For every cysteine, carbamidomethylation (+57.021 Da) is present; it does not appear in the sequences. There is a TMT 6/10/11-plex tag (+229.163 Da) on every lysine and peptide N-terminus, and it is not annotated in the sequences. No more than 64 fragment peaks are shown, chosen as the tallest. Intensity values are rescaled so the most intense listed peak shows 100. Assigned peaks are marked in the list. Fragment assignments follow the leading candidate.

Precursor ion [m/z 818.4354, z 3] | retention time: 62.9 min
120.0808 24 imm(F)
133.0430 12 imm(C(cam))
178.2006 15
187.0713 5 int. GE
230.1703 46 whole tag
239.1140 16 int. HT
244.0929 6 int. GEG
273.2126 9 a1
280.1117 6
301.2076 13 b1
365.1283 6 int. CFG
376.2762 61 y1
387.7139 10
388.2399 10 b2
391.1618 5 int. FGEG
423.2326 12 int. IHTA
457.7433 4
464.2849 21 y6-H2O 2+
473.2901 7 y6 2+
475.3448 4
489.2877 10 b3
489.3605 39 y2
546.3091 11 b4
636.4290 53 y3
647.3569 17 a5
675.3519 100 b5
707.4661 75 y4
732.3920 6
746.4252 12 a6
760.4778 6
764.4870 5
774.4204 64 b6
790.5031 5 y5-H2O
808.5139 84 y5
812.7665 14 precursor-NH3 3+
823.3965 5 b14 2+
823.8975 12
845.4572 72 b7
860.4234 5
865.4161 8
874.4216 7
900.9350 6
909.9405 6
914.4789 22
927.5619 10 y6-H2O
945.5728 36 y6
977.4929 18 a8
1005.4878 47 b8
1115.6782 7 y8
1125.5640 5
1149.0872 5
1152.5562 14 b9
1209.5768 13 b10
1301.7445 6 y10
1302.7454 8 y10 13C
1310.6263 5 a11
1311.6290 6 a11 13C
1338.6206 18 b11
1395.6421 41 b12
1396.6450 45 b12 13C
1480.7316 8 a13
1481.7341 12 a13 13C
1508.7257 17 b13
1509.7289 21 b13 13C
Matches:
#1 ASTGEVACFGEGIHTAFLK | 99%
Modified residues: only the fixed ones
Theoretical neutral mass: 2452.2826 Da
Precursor error: +0.7 ppm
Bond coverage: 18 of 18
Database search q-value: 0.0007
Source protein: Carbamoyl-phosphate synthase [ammonia], mitochondrial (Cps1, Q8C196)

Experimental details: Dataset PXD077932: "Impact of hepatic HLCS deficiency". Species: Mus musculus. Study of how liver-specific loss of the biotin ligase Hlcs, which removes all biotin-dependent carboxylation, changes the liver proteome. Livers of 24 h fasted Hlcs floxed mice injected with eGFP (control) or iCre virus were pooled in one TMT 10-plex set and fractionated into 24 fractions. Recorded for this sample: run type: fraction series; material: liver; genotype: Hlcs floxed; time: 24 h fasted; tmt mix: eGFP-injected control and iCre-injected Hlcs liver knockout; fraction: 7. Digestion of the proteins employed trypsin. MS instrument: Orbitrap Fusion Lumos | fragmentation: HCD.